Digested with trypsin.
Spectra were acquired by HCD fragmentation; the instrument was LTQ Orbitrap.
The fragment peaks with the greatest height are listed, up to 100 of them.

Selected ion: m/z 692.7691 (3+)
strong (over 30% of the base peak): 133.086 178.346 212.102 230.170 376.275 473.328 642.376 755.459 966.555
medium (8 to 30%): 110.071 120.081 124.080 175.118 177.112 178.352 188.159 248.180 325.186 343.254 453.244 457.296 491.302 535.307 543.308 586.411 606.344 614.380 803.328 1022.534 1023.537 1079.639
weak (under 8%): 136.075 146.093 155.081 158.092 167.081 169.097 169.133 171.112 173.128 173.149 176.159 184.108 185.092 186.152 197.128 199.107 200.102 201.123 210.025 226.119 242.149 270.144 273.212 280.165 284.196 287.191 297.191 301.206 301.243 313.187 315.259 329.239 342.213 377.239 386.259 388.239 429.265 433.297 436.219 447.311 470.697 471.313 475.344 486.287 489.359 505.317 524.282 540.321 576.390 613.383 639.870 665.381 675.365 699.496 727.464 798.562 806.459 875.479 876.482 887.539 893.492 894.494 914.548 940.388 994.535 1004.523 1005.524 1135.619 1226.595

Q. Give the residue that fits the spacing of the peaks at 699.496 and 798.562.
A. That is a gap of 99.066, so it matches valine (V) (residue mass 99.068).

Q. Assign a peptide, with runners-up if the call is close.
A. [TMT6plex]-AQGGVLPNIQAVLLPK[TMT6plex] (0.99)

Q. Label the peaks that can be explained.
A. 230.170: intact tag, 273.212: a1, 284.196: AVL internal, 301.206: b1, 313.187: IQA internal, 325.186: LPN internal, 376.275: y1, 429.265: b2, 453.244: PNIQ internal, 473.328: y2, 486.287: b3, 524.282: PNIQA internal, 543.308: b4, 586.411: y3, 614.380: a5, 642.376: b5, 699.496: y4, 727.464: a6, 755.459: b6, 798.562: y5, 966.555: b8, 1079.639: b9

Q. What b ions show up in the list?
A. b1, b2, b3, b4, b5, b6, b8 and b9.

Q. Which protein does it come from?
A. Histone H2A type 1-A (H2AC1, Q96QV6, Homo sapiens), residues 104 to 119 (shared; other genes: 20).

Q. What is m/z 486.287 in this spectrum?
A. The peak at m/z 486.287 comes from b3, that is, the first 3 residues (AQG), charge 1+.

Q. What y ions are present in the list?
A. y1, y2, y3, y4 and y5.